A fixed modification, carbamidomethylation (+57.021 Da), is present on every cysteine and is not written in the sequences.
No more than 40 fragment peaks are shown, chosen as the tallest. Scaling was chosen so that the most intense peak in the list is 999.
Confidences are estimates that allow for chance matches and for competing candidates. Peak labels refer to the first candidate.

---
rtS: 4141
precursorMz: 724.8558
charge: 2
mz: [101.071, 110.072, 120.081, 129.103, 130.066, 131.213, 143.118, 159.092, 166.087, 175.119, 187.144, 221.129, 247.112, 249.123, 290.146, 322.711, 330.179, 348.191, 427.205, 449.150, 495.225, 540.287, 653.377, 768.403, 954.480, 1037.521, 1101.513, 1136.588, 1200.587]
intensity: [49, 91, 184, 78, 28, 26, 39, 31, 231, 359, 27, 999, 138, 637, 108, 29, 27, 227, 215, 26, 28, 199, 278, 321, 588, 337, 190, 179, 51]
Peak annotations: 175.119 y_1, 290.146 y_2, 427.205 y_3, 540.287 y_4, 653.377 y_5, 768.403 y_6, 954.480 y_7, 1101.513 y_8, 1200.587 y_9, 249.123 b_2, 348.191 b_3, 495.225 b_4, 1037.521 y_8-CH4SO, 1136.588 y_9-CH4SO, 330.179 b_3-H2O, 221.129 a_2, 247.112 internal VM(ox), 449.150 internal M(ox)WD, 110.072 H immonium, 120.081 F immonium, 159.092 W immonium
Candidate: TFVM(ox)WDIIHDR
Chance of being right: 0.75
Other candidates: TFVM(ox)WDLIHDR [0.25]
Neutral mass: 1447.697 Da

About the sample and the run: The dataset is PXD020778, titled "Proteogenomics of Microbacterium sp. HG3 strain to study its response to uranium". Origin (species): Microbacterium sp. The sample: strain: HG3. Protein digestion was performed with trypsin. The mass spectrometer used for acquisition was Q Exactive HF.